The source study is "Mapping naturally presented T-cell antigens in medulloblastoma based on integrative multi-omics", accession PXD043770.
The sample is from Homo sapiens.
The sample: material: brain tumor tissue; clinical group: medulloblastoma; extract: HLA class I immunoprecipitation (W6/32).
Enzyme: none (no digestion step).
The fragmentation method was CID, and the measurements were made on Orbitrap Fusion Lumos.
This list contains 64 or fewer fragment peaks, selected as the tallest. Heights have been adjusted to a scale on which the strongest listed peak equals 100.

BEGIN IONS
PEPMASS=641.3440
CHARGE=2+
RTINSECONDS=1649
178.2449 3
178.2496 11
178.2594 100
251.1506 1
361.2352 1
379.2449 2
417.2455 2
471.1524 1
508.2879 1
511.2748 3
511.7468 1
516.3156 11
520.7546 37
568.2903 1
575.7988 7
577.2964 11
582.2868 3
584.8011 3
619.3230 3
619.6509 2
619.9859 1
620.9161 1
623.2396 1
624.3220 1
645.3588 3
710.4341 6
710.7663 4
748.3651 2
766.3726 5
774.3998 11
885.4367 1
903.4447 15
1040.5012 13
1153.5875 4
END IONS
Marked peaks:
- 417.2455: y3
- 516.3156: y4
- 645.3588: y5
- 774.3998: y6
- 903.4447: y7
- 1040.5012: y8
- 520.7546: y8(2+)
- 1153.5875: y9
- 577.2964: y9(2+)
- 379.2449: b3
- 508.2879: b4
- 766.3726: b6
- 511.2748: b8(2+)
- 575.7988: b9(2+)
- 885.4367: y7-18
- 511.7468: y8-18(2+)
- 568.2903: y9-18(2+)
- 361.2352: b3-18
- 619.3230: b5-18
- 748.3651: b6-18
- 251.1506: internal-IH
Possible peptides:
* KIHEEEVREL [99%]
Explained intensity: 50% | Cleavages seen: 9 of 9 | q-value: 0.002 | Protein: Glial fibrillary acidic protein (GFAP, P14136) | Location: 202-211 | Taxon: Homo sapiens